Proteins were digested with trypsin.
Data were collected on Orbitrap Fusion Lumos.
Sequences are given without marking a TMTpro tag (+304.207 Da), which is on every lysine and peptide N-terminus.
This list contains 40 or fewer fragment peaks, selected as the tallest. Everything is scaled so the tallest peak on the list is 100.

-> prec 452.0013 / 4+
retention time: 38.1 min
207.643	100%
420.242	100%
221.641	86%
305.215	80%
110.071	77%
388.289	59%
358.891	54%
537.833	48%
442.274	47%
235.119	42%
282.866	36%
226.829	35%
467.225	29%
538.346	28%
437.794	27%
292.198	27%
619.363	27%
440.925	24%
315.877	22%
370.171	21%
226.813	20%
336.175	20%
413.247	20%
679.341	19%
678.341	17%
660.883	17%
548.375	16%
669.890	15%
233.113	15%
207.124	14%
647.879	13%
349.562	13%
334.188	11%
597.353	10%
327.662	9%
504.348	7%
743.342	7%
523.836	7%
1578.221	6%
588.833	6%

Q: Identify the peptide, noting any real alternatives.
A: HKAEYTPHVD (secure)

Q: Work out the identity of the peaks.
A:
m/z 110.071: immonium H
m/z 207.124: internal PH-CO
m/z 221.641: b1^2
m/z 233.113: y2
m/z 235.119: internal PH
m/z 292.198: b2^3
m/z 305.215: intact tag
m/z 315.877: b3^3
m/z 334.188: internal PHV
m/z 358.891: b4^3
m/z 370.171: y3
m/z 413.247: b5^3
m/z 437.794: b2^2
m/z 442.274: b1
m/z 467.225: y4
m/z 504.348: internal KA
m/z 537.833: b4^2
m/z 619.363: b5^2
m/z 660.883: b6-H2O^2
m/z 669.890: b6^2

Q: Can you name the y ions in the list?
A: y2, y3 and y4.

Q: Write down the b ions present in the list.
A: b1, b2, b3, b4, b5 and b6.

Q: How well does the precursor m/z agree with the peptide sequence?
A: The deviation from the calculated m/z of 452.0014 is -0.2 ppm.